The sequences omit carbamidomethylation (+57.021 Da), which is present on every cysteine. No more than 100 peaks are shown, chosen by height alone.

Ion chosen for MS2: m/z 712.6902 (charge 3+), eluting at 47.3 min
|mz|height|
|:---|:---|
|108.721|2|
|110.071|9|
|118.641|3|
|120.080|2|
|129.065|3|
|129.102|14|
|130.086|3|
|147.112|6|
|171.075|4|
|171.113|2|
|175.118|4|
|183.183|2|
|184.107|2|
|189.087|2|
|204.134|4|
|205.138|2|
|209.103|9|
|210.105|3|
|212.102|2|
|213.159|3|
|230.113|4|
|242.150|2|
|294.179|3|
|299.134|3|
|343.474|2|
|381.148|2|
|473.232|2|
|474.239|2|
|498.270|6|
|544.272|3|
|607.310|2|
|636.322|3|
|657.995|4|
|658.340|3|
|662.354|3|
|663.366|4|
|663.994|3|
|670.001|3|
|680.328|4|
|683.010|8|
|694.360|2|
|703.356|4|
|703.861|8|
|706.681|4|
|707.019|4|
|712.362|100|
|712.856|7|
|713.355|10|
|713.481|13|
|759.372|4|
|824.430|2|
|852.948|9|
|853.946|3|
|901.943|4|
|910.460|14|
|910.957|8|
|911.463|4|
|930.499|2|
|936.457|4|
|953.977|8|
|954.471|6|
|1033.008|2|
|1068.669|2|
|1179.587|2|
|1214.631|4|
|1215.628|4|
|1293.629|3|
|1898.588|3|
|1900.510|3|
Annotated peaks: y1 = 147.112, y7 = 936.457, y9 = 1179.587, y10 = 1293.629, y11^2+ = 703.861, y13^2+ = 824.430, y14^2+ = 852.948, y15^2+ = 910.460, y16^2+ = 953.977, y16^3+ = 636.322, y17^3+ = 670.001, y18^2+ = 1033.008, b2 = 129.065, b3 = 230.113, y1-H2O = 129.102, y1-NH3 = 130.086, y12-NH3^2+ = 759.372, y15-NH3^2+ = 901.943, b3-H2O = 212.102, b4-H2O = 299.134, precursor-H2O^3+ = 706.681, imm. F = 120.080, precursor-H2O^3+ 13C = 707.019, y15^2+ 13C = 910.957, y15^2+ 13C2 = 911.463, y16^2+ 13C = 954.471
Top hit: AGTSN[Deamidated]GLQLNDKFKEEQQK (0.99)
Molecular formula: C90H146N26O34
Calculated monoisotopic mass: 2135.0495 Da
Precursor error: -0.3 ppm
Matched intensity: 33%
Backbone bonds with an ion: 11 of 18
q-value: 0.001
Source protein: G domain-containing protein (AXG93_509s1460, A0A176WAI1)
Position in protein: 892-910
Species: Marchantia polymorpha
Precursor neutral mass: 2135.049 Da

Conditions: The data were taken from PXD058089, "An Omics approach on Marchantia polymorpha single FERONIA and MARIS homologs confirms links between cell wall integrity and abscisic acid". Sample from Marchantia polymorpha. Sample conditions: run type: fraction series; material: thallus with rhizoids; pooled conditions: Tak-1, Tak-2, Mpfer-1, Mpmri-1; extract: strong cation exchange fractionation; fraction: SCX fraction 7. Peptides were generated by digestion with trypsin. Fragmentation: HCD; instrument: Q Exactive Plus.